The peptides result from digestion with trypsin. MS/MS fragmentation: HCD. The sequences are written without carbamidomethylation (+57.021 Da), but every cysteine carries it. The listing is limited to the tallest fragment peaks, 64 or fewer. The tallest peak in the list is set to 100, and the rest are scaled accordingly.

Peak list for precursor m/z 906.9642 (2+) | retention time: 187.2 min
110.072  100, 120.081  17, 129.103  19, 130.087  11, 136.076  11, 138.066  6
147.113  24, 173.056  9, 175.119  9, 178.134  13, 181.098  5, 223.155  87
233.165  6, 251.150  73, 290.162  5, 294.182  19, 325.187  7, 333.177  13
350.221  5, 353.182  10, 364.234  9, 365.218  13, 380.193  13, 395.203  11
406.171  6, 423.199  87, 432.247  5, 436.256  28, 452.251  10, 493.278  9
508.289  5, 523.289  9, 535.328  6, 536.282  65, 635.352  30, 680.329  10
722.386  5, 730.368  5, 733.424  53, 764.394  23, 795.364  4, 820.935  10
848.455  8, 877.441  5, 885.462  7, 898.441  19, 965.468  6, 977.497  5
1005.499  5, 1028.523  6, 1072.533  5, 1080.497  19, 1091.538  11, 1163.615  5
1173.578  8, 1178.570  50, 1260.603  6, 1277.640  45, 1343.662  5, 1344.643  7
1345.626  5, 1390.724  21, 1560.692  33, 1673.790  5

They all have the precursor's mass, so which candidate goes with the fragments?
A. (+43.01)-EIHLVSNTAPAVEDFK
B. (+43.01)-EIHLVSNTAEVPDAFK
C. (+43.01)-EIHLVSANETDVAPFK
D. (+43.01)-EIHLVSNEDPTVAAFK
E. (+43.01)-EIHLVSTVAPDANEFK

Answer: D

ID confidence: confident
Ions assigned:
110.072 imm. H
120.081 imm. F
129.103 y1-H2O
130.087 y1-NH3
147.113 y1
173.056 b1
223.155 int IH-CO
251.150 int IH
294.182 y2
350.221 int HLV
364.234 int IHL
365.218 y3
395.203 a3
423.199 b3
436.256 y4
508.289 a4
535.328 y5
536.282 b4
635.352 b5
680.329 b12-H2O 2+
722.386 b6
733.424 y7
764.394 y14 2+
820.935 y15 2+
848.455 y8
898.441 precursor-NH3 2+
965.468 b8
977.497 y9
1080.497 b9
1091.538 y10
1178.570 y11
1277.640 y12
1390.724 y13